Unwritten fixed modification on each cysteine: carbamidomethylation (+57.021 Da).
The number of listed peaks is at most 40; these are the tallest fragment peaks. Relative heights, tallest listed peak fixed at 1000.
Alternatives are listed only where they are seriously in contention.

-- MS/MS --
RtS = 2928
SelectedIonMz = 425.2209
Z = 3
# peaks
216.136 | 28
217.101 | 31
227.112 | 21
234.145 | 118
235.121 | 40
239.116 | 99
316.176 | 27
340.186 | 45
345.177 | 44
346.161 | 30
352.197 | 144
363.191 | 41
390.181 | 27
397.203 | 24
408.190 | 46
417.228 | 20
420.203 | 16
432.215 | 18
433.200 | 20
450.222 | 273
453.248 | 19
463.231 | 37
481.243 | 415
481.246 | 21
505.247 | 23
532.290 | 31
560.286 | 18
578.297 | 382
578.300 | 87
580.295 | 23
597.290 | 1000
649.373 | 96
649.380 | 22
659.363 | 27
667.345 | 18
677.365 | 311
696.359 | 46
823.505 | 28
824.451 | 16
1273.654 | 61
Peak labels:
- 216.14: y2-H2O
- 217.10: y4-NH3 2+
- 234.15: y2
- 239.12: b2
- 340.19: internal IEP
- 345.18: y3-H2O
- 346.16: y3-NH3
- 352.20: b3
- 363.19: y3
- 432.22: y4-H2O
- 433.20: y4-NH3
- 450.22: y4
- 453.25: a4
- 463.23: b4-H2O
- 481.24: b4
- 560.29: b5-H2O
- 578.30: b5
- 597.29: y5
- 649.37: a6
- 677.37: b6
- 696.36: y6
- 1273.65: precursor
Candidate: THIEPVFSESK (0.99)
Modifications: none
Calculated monoisotopic mass: 1272.6350 Da
Mass error: +4.6 ppm
Intensity explained: 86%
Bond coverage: 8 of 10
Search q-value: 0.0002
Measured neutral mass: 1272.641 Da
Stretches of unproven order: T1-H2, S10-K11

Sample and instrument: The sample was sourced from Xenopus laevis. Conditions of this sample: material: chromatin immunoprecipitate from sperm nuclei replicated in egg extract; extract: formaldehyde cross-linked chromatin immunoprecipitation, in-gel tryptic digest. Proteins were digested with trypsin. Mass spectrometer: TripleTOF 4600.